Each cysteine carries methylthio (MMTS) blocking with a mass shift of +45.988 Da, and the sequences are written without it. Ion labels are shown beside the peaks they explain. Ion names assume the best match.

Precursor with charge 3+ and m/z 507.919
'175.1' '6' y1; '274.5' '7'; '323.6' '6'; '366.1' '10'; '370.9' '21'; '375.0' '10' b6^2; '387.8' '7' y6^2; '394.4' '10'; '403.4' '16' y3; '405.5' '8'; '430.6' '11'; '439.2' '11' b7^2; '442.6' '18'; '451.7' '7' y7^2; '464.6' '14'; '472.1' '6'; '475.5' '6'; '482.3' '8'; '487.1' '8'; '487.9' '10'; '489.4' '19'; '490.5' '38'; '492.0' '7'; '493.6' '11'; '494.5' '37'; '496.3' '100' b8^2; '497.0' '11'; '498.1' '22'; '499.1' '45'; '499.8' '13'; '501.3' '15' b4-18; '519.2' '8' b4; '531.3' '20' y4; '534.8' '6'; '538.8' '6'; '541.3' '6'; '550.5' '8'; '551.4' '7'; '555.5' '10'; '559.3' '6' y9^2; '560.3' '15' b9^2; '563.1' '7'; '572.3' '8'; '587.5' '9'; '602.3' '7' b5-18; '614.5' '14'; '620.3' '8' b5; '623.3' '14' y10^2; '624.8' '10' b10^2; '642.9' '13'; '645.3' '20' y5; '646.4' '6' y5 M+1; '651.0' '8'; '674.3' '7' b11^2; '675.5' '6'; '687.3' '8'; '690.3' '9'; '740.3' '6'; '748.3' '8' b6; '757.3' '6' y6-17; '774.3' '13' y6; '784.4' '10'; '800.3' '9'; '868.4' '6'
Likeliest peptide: IYQNTQENQEVR - 0.90
Modified residues: none; Chemical formula: C63H100N20O24; Calculated mass: 1520.7219 Da; Matched intensity: 39%; Bond coverage: 10 of 11; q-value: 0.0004; Stretches of unproven order: I1-Y2

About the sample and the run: The sample material stems from Bemisia tabaci. Recorded for this sample: material: whole adult insects; medium: cotton seedlings. The proteins underwent trypsin digestion. The measurements were made on LTQ Orbitrap Velos. Fragment tolerance: 0.5 m/z.